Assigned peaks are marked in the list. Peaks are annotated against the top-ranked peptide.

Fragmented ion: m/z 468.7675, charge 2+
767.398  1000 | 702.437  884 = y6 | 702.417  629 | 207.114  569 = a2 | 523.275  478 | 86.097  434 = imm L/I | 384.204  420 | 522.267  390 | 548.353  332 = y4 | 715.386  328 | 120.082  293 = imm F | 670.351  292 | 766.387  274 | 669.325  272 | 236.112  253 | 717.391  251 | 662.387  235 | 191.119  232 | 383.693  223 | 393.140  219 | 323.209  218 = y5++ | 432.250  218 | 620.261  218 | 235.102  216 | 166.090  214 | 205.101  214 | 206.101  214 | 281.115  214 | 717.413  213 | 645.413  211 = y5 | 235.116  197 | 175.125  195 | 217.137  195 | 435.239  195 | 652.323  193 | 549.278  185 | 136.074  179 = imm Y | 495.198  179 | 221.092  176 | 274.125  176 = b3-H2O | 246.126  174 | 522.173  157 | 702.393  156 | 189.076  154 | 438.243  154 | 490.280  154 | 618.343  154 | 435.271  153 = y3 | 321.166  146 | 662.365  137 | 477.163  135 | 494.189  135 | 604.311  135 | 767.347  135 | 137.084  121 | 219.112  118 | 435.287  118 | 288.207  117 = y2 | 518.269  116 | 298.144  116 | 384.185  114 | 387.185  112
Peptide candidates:
1. AYGPLFLR	0.99
PTMs: none | Molecular formula: C46H69N11O10 | Monoisotopic mass: 935.5229 Da | Mass error: -2.6 ppm | Explained intensity: 24% | Bonds covered: 5 of 7 | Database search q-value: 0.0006 | Taxon: Homo sapiens | Residues the ladder does not order: A1-Y2, L7-R8

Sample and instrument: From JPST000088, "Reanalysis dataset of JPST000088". The sample was obtained from Homo sapiens. Protein cleavage by trypsin. Spectra were acquired on TripleTOF 5600.